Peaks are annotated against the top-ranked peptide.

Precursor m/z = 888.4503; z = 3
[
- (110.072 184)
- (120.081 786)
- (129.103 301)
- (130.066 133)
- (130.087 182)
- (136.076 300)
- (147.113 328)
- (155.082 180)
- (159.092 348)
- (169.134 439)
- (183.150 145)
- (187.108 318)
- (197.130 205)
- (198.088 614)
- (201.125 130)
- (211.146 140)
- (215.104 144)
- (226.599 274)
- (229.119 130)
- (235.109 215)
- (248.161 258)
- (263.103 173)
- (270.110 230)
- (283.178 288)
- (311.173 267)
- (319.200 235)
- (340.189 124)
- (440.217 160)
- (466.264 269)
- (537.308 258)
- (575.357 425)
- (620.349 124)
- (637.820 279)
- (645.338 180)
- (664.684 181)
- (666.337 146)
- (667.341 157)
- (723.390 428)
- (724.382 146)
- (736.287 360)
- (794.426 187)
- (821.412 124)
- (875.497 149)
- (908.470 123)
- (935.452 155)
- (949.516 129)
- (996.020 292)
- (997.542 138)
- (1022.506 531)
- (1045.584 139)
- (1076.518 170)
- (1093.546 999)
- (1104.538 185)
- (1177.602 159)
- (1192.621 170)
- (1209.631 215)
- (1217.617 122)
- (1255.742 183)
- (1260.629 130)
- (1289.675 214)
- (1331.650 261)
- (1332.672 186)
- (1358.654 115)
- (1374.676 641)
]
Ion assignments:
- 147.113: y1 +K
- 248.161: y2 +T
- 319.200: y3 +A
- 466.264: y4 +F
- 537.308: y5 +A
- 723.390: y6 +W
- 794.426: y7 +A
- 908.470: y8 +N
- 1022.506: y9 +N
- 1093.546: y10 +A
- 1192.621: y11 +V
- 1289.675: y12 +P
- 645.338: y12^2
- 198.088: b2 +(+43.01)-GP
- 311.173: b3 +L
- 440.217: b4 +E
- 667.341: b6 +NL
- 1260.629: b11
- 1374.676: b12 +N
- 821.412: b15^2 +PVA
- 935.452: b17^2 +NN
- 129.103: y1-H2O
- 130.087: y1-NH3
- 1076.518: y10-NH3
- 283.178: a3
- 169.134: internal PV-CO
- 183.150: internal PL-CO
- 197.130: internal PV
- 201.125: internal LD-CO
- 211.146: internal PL
- 229.119: internal LD
- 340.189: internal PLE
- 110.072: Imm-H
- 120.081: Imm-F
- 159.092: Imm-W
Top candidate: (+43.01)-GPLENLLDHLDNPVANNAWAFATK
Match confidence: likely, 80%

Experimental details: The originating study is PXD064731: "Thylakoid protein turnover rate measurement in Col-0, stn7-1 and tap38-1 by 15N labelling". The sample originates from Arabidopsis thaliana. Sample details: strain: Col-0; genotype: wild type; treatment: 15N metabolic labelling. Protease used: trypsin. Instrument = Orbitrap Exploris 240; fragmentation = HCD.